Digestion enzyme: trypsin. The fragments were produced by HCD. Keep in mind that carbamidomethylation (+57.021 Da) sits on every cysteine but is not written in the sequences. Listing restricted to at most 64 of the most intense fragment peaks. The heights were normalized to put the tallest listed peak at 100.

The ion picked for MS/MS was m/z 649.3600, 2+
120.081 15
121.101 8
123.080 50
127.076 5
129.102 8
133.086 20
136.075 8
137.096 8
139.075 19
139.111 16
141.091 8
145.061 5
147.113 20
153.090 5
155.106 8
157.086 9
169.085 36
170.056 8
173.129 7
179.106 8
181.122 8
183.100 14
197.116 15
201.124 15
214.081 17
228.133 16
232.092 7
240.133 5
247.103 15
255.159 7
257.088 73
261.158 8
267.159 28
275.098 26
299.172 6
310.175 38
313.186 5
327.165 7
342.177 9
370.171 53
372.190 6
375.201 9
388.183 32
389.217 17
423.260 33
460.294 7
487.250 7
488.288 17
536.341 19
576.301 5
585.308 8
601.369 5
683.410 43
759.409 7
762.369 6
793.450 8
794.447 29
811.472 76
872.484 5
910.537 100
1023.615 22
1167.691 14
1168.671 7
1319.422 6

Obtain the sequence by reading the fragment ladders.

The precursor ion at m/z 649.3600 carries charge 2+, so its neutral mass is 1296.705 Da.

y-ion series, C-terminus onward, starting at 19.018 (water plus a proton):
y1 147.113: +128.095 = K
y2 310.175: +163.062 = Y
y3 423.260: +113.085 = L/I
y4 536.341: +113.081 = L/I
y5 683.410: +147.069 = F
y6 811.472: +128.062 = Q
y7 910.537: +99.065 = V
y8 1023.615: +113.078 = L/I
From the last y ion to the intact peptide (MH+): 274.10 = a gap, left open

Stepping through the b ions from the N-terminus, beginning from a proton (1.007):
b 275.098: +274.091 = a gap, perhaps C(+57.02) + N
b 388.183: +113.085 = L/I
b 487.250: +99.067 = V
b 762.369: +275.119 = a gap, perhaps F + Q, or K + M(+15.99)

So far the sequence reads [274.091 Da]LVQFLLYK, with masses in place of the unread parts. Leu and Ile weigh the same, so both are written L.

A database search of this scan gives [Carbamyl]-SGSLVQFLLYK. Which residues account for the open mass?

274.091: [Carbamyl]-SGS, 274.091 by calculation
Peptide mass: 1296.708 Da (calculated).

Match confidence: 99%
Identified fragments:
  910.537 y(7)
  811.472 y(6)
  257.088 b(3)-H2O
  370.171 b(4)-H2O
  683.410 y(5)
  310.175 y(2)
  423.260 y(3)
  388.183 b(4)
  794.447 y(6)-NH3
  275.098 b(3)
  1023.615 y(8)
  147.113 y(1)
  536.341 y(4)
  389.217 internal-QFL
  488.288 internal-LVQF
  228.133 internal-VQ
  120.081 Imm-F
  201.124 internal-SL
  247.103 a(3)
  375.201 internal-VQF
  170.056 b(2)-H2O
  129.102 y(1)-H2O
  136.075 Imm-Y
  261.158 internal-FL
  487.250 b(5)
  173.129 internal-SL-CO
  762.369 b(7)
  145.061 internal-GS